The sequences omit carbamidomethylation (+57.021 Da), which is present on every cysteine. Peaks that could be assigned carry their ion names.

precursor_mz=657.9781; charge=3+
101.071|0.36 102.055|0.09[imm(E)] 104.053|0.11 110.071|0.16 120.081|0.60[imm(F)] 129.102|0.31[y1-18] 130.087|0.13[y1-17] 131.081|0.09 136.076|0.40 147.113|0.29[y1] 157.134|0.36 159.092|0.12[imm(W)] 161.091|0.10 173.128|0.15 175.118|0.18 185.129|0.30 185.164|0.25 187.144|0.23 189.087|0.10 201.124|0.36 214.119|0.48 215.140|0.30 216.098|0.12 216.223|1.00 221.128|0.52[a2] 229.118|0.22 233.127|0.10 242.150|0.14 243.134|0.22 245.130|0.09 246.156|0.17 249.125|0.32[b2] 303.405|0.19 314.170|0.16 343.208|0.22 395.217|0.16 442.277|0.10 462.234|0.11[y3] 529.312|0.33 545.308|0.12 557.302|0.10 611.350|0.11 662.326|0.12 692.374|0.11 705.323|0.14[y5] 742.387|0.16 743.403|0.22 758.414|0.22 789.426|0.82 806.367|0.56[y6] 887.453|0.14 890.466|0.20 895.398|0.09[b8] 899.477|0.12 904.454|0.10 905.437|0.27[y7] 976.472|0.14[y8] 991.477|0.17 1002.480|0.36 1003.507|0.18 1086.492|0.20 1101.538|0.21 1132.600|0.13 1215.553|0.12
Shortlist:
* TFLETSTDTAVTNEWEK (confidence 99%)
Theoretical neutral mass: 1970.9109 Da; Matched intensity: 25%; Bonds covered: 8 of 16; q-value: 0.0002; Protein match: Band 4.1-like protein 3 (EPB41L3, Q9Y2J2); Position in protein: 741-757; Neutral mass: 1970.912 Da
Likely also present: LVQAAQMLQSDPYSVPAR, charge 3, m/z 658.68; its peaks: y1 175.118, y2 246.156, y3 343.208, y4 442.277, y5 529.312, b6 611.350, y6 692.374, b7 742.387, y7 789.426, y8 904.454, y9 991.477

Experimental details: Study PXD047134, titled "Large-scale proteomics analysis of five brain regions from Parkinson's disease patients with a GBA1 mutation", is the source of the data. The sample analysed here came from Homo sapiens. The digesting enzyme was trypsin. Instrument used: Q Exactive HF. Fragmentation used: HCD.